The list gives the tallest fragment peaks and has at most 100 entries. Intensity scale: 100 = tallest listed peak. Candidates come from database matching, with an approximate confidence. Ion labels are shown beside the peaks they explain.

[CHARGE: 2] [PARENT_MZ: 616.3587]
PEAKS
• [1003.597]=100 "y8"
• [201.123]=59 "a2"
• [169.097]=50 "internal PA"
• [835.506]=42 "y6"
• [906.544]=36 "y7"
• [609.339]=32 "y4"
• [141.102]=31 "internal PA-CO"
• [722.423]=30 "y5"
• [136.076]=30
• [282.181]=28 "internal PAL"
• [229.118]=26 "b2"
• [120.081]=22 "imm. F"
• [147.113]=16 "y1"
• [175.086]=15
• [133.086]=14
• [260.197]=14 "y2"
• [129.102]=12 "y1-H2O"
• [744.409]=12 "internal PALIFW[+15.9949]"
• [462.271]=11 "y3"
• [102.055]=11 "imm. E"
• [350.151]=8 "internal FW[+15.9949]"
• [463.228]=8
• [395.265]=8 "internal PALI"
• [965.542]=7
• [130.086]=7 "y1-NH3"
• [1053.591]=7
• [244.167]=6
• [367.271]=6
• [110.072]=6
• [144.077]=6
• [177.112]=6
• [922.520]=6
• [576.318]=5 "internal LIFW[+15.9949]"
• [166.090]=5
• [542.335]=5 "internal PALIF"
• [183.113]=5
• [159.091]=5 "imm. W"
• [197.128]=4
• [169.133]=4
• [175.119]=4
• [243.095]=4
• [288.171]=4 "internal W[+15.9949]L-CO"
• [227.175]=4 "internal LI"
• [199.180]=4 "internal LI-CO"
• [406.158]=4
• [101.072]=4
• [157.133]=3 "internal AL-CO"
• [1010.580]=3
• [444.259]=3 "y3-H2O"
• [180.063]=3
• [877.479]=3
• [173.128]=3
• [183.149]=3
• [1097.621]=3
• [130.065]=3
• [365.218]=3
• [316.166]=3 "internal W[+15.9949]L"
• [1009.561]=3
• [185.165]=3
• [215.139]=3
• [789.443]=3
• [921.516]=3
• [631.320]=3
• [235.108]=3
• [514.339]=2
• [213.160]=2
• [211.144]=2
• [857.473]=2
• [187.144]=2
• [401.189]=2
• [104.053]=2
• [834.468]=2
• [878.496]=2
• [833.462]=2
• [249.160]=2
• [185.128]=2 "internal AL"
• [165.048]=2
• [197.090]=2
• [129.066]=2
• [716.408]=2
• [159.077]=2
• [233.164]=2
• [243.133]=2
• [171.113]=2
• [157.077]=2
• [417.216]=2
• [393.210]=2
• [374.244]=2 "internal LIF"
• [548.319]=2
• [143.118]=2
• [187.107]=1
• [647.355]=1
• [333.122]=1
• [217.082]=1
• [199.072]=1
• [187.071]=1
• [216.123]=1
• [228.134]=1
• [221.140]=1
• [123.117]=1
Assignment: VEPALIFW[+15.9949]LK (prob. 90%)
Modified residues: oxidation on W8
Monoisotopic mass: 1230.7012 Da
Mass error: +1.3 ppm
Intensity explained: 70%
Backbone bonds with an ion: 8 of 9
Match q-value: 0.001
Precursor neutral mass: 1230.703 Da
Residues the ladder does not order: V1-E2

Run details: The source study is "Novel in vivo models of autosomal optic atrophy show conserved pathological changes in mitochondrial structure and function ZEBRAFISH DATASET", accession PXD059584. The analysed material came from Danio rerio. The peptides result from digestion with trypsin. The instrument was Q Exactive. Fragment peaks have been charge-reduced to 1+ wherever their charge could be determined.